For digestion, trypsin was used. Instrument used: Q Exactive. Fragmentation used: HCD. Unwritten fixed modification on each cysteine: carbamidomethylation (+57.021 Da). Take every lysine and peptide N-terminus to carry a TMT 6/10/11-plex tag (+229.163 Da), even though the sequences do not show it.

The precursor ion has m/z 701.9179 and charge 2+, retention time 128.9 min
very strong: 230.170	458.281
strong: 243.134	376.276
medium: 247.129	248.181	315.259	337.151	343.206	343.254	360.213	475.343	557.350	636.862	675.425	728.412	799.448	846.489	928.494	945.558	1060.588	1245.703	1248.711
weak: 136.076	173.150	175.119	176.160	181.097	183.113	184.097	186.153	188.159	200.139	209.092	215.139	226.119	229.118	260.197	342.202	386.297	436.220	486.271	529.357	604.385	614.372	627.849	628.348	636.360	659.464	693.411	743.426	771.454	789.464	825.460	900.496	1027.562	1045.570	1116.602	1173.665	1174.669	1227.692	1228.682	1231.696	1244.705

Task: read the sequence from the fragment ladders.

The neutral mass of the precursor (m/z 701.9179, 2+) is 1401.821 Da.

y series (read from the C-terminus; start 19.018, water plus a proton):
y1 376.276: +357.258 = K(+229.16)
y2 475.343: +99.067 = V
y3 604.385: +129.042 = E
y4 675.425: +71.040 = A
y5 789.464: +114.039 = N
y6 846.489: +57.025 = G
y7 945.558: +99.069 = V
y8 1060.588: +115.030 = D
Step from the last y ion to MH+: 342.24 = L/I with the terminal +229.16

b ions read from the N-terminal end; the starting point is a proton (1.007):
b1 343.254: +342.247 = L/I with the terminal +229.16
b2 458.281: +115.027 = D
b3 557.350: +99.069 = V
b4 614.372: +57.022 = G
b5 728.412: +114.040 = N
b6 799.448: +71.036 = A
b7 928.494: +129.046 = E
b8 1027.562: +99.068 = V
Spacing between the final b ion and MH+ minus water: 357.26 = K(+229.16)

The matching sequence is LDVGNAEVK, which has a calculated mass of 1401.823 Da. Telling L from I takes more than these masses.

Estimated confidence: 99%
Labelled peaks: 230.170 -> tag ion | 458.281 -> b2 | 376.276 -> y1 | 928.494 -> b7 | 475.343 -> y2 | 846.489 -> y6 | 315.259 -> a1 | 728.412 -> b5 | 343.254 -> b1 | 945.558 -> y7 | 799.448 -> b6 | 557.350 -> b3 | 1060.588 -> y8 | 675.425 -> y4 | 693.411 -> prec-17^2+ | 604.385 -> y3 | 1027.562 -> b8 | 614.372 -> b4 | 789.464 -> y5 | 900.496 -> a7 | 229.118 -> int(EV) | 771.454 -> y5-18 | 529.357 -> a3